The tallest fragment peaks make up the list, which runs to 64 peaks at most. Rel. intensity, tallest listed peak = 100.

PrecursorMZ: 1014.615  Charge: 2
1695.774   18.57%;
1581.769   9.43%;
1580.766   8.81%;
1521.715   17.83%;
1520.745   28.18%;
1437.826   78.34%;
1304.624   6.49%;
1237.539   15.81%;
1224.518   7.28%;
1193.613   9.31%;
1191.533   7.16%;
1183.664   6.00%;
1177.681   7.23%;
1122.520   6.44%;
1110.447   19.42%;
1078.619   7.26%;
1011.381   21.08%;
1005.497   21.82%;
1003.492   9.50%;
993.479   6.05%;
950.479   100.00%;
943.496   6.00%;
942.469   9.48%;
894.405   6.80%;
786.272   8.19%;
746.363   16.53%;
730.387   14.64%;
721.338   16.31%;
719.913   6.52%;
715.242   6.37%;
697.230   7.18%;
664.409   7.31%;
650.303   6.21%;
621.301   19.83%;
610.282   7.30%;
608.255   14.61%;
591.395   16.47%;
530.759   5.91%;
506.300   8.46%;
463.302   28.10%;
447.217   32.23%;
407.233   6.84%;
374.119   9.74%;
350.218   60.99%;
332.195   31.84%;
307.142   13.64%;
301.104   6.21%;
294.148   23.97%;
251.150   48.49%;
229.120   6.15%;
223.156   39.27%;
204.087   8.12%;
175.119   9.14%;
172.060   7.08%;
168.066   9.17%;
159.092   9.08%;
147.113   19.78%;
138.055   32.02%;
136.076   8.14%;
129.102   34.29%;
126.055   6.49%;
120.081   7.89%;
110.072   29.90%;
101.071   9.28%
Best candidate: HIVLKPPTIVTQVIEVNK
Conf.: 90%
Close rivals: n/a
Chemical formula: C94H162N24O25 | Calculated monoisotopic mass: 2027.2143 Da | Backbone bonds with an ion: 6 of 17 | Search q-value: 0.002 | From protein: Collagen alpha-3(VI) chain (COL6A3, P12111) | Protein positions: 426-443 | Taxon: Homo sapiens
Interpreted peaks: 1437.83 (y(13)) | 350.22 (b(3)) | 251.15 (b(2)) | 223.16 (a(2)) | 129.10 (y(1)-18) | 110.07 (imm. H) | 463.30 (b(4)) | 147.11 (y(1)) | 591.40 (b(5)) | 101.07 (imm. Q) | 664.41 (b(12)^2)

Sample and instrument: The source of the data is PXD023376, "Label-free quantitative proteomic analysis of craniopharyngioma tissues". Biological source: Homo sapiens. Recorded for this sample: material: tumor tissue; clinical group: papillary craniopharyngioma. Digestion enzyme: trypsin. Spectra were recorded on Q Exactive Plus using HCD fragmentation.